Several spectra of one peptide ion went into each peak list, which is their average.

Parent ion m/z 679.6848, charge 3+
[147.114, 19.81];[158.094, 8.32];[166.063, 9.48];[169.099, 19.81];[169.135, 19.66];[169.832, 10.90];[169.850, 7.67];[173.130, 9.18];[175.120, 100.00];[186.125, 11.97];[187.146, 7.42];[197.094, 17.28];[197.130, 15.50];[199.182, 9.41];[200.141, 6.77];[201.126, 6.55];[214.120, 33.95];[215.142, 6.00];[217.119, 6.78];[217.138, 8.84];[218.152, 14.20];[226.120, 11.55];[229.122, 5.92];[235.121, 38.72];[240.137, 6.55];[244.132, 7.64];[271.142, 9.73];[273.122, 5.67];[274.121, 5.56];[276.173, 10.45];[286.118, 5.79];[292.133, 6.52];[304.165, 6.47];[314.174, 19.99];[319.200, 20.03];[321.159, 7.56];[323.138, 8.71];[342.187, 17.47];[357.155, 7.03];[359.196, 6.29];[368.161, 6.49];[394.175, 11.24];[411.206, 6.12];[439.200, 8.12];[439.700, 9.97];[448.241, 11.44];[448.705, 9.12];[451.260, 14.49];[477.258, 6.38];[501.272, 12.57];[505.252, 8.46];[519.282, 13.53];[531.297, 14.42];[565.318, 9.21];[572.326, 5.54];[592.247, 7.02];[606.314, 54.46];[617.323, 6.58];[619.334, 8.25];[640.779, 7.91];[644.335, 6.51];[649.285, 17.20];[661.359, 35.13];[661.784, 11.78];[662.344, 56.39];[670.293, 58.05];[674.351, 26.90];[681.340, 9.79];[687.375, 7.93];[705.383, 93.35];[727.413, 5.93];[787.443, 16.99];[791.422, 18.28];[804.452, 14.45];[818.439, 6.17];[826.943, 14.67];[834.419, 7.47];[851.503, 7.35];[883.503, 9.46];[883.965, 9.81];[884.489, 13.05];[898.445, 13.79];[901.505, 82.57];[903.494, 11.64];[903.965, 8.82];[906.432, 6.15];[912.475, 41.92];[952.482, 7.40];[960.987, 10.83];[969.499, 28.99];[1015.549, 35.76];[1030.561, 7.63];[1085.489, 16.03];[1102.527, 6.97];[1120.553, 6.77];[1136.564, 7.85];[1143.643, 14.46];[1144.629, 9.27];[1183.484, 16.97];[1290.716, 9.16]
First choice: VNGNAGSFFKNPVVSAETAK
How sure: 99%
Other possibilities: none in contention
Mods: none
Theoretical neutral mass: 2036.0327 Da
Backbone bonds with an ion: 17 of 19
Protein match: UDP-N-acetylenolpyruvoylglucosamine reductase (murB, P08373)
Stretches of unproven order: G6-F8
Fragment matches:
y1 147.114
internal-PV-CO 169.135
a2 186.125
b2-NH3 197.094
internal-PV 197.130
y2-H2O 200.141
y2-NH3 201.126
b2 214.120
y2 218.152
b3 271.142
internal-GSF-H2O 274.121
internal-FK 276.173
internal-NGN 286.118
internal-GSF 292.133
y3 319.200
internal-NGNA 357.155
b4-NH3 368.161
b5-NH3 439.200
y4 448.241
y9++ 451.260
y5-H2O 501.272
y5 519.282
y11++ 572.326
y6 606.314
y7-H2O 687.375
y7 705.383
y15++ 791.422
y8 804.452
y16++ 826.943
y9-H2O 883.503
y17++ 883.965
y9 901.505
y18-NH3++ 903.965
y18++ 912.475
y19-NH3++ 960.987
y19++ 969.499
y10 1015.549
b11 1136.564
y11 1143.643
y11 M+1 1144.629
y12 1290.716

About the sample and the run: This sample is of Escherichia coli origin. The spectra were recorded with HCD fragmentation.